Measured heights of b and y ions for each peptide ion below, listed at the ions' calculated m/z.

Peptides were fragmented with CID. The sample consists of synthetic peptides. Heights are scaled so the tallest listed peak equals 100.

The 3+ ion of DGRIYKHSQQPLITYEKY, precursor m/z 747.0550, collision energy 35
310.1761;5.3 [y2+]
479.2487;1.3 [b8++]
543.2780;2.6 [b9++]
602.2820;2.6 [y4+]
605.3042;3.9 [b5+]
607.3073;15.8 [b10++]
641.8375;9.2 [y10++]
655.8336;2.6 [b11++]
703.3297;14.5 [y5+]
712.3757;7.9 [b12++]
733.3992;9.2 [b6+]
753.8830;3.9 [y12++]
768.9177;21.1 [b13++]
816.4138;2.6 [y6+]
819.4415;17.1 [b14++]
870.4581;2.6 [b7+]
899.4622;2.6 [y14++]
900.9732;13.2 [b15++]
929.4979;1.3 [y7+]
957.4901;7.9 [b8+]
965.4945;100.0 [b16++]
1026.5507;11.8 [y8+]
1029.5420;6.6 [b17++]
1085.5487;3.9 [b9+]
1154.6093;1.3 [y9+]
1213.6073;2.6 [b10+]
1369.6998;1.3 [y11+]

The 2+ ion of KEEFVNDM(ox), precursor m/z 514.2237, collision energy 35
166.0532;7.0 [y1+]
258.1448;4.0 [b2+]
281.0802;21.0 [y2+]
317.1658;2.0 [b5++]
374.1872;2.0 [b6++]
387.1874;18.0 [b3+]
395.1231;72.0 [y3+]
431.7007;4.0 [b7++]
494.1915;40.0 [y4+]
534.2559;30.0 [b4+]
633.3243;100.0 [b5+]
641.2599;24.0 [y5+]
747.3672;29.0 [b6+]
770.3026;6.0 [y6+]
862.3941;21.0 [b7+]
899.3452;3.0 [y7+]

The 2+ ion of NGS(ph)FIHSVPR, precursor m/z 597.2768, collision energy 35
175.1190;3.0 [y1+]
272.1717;43.0 [y2+]
298.1692;3.0 [y5++]
339.0700;58.0 [b3+]
354.7112;2.0 [y6++]
368.6443;1.0 [b6++]
371.2401;13.0 [y3+]
412.1604;2.0 [b7++]
428.2454;25.0 [y7++]
458.2722;31.0 [y4+]
486.1384;6.0 [b4+]
510.2209;5.0 [b9++]
511.7446;28.0 [y8++]
540.2553;100.0 [y9++]
708.4152;12.0 [y6+]
736.2814;10.0 [b6+]
823.3134;4.0 [b7+]
855.4835;10.0 [y7+]
922.3818;14.0 [b8+]
1019.4346;2.0 [b9+]

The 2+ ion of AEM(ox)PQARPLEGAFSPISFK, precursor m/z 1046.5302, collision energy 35
348.1224;1.6 [b3+]
381.2133;11.1 [y3+]
505.7580;1.6 [b9++]
541.7795;3.2 [y10++]
573.2337;4.8 [b5+]
591.3501;46.0 [y5+]
634.3086;3.2 [b12++]
644.2708;3.2 [b6+]
646.8479;3.2 [y12++]
678.3821;23.8 [y6+]
724.8984;3.2 [y13++]
751.3588;9.5 [b14++]
760.4170;6.3 [y14++]
799.8852;4.8 [b15++]
800.3719;19.0 [b7+]
824.4463;7.9 [y15++]
825.4505;19.0 [y7+]
856.4272;7.9 [b16++]
872.9727;39.7 [y16++]
896.4876;7.9 [y8+]
897.4247;7.9 [b8+]
899.9432;17.5 [b17++]
946.4904;100.0 [y17++]
953.5091;47.6 [y9+]
973.4775;15.9 [b18++]
1010.5088;36.5 [b9+]
1082.5516;11.1 [y10+]
1139.5514;38.1 [b10+]
1195.6357;3.2 [y11+]
1196.5729;6.3 [b11+]
1267.6100;14.3 [b12+]
1292.6885;34.9 [y12+]
1414.6783;28.6 [b13+]
1448.7897;11.1 [y13+]
1501.7104;49.2 [b14+]
1519.8268;4.8 [y14+]
1598.7632;3.2 [b15+]
1647.8854;19.0 [y15+]
1711.8472;27.0 [b16+]
1744.9381;9.5 [y16+]
1798.8793;12.7 [b17+]
1945.9476;4.8 [b18+]

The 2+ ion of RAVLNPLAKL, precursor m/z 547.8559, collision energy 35
260.1969;18.0 [y2+]
277.6741;1.0 [b5++]
326.2005;17.0 [b6++]
327.2139;2.0 [b3+]
331.2340;9.0 [y3+]
382.7425;8.0 [b7++]
418.2610;4.0 [b8++]
440.2980;4.0 [b4+]
482.3085;5.0 [b9++]
541.3708;4.0 [y5+]
554.3409;42.0 [b5+]
651.3937;1.0 [b6+]
655.4138;1.0 [y6+]
764.4777;44.0 [b7+]
835.5148;100.0 [b8+]
938.6033;1.0 [y9+]
963.6098;3.0 [b9+]

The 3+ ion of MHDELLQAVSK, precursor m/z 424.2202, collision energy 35
147.1128;2.0 [y1+]
202.6288;2.0 [y4++]
234.1448;10.0 [y2+]
266.6581;22.0 [y5++]
269.1067;2.0 [b2+]
313.6338;9.0 [b5++]
323.2001;19.0 [y6++]
333.2133;19.0 [y3+]
370.1758;94.0 [b6++]
379.7422;12.0 [y7++]
384.1336;2.0 [b3+]
404.2504;55.0 [y4+]
434.2051;23.0 [b7++]
469.7237;26.0 [b8++]
501.7769;1.0 [y9++]
513.1762;9.0 [b4+]
519.2579;12.0 [b9++]
532.3090;100.0 [y5+]
562.7739;7.0 [b10++]
570.3064;4.0 [y10++]
626.2603;48.0 [b5+]
645.3930;11.0 [y6+]
739.3444;17.0 [b6+]